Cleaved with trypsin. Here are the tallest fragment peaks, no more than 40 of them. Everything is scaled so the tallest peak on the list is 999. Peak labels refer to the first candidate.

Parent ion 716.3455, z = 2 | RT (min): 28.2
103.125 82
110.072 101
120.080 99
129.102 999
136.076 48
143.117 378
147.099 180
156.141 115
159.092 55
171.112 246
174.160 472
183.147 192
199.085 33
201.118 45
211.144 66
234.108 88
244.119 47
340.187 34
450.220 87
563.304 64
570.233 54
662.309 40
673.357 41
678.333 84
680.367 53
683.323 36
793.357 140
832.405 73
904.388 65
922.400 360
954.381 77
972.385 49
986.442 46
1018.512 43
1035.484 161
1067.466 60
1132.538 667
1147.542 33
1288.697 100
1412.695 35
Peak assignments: 450.220 is y4, 563.304 is y5 +I, 678.333 is y6 +D, 793.357 is y7 +D, 922.400 is y8 +E, 1035.484 is y9 +I, 1132.538 is y10 +P, 171.112 is b2 +GL, 129.102 is y1-18, 904.388 is y8-18, 143.117 is a2, 340.187 is int(LEP), 683.323 is int(PIEDDI)
Interpretation: GLEPIEDDISTDK
Probability: 99%
Mods: none | Elemental formula: C60H98N14O26 | Precursor error: -0.9 ppm | Bond coverage: 8 of 12 | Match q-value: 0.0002 | Precursor neutral mass: 1430.676 Da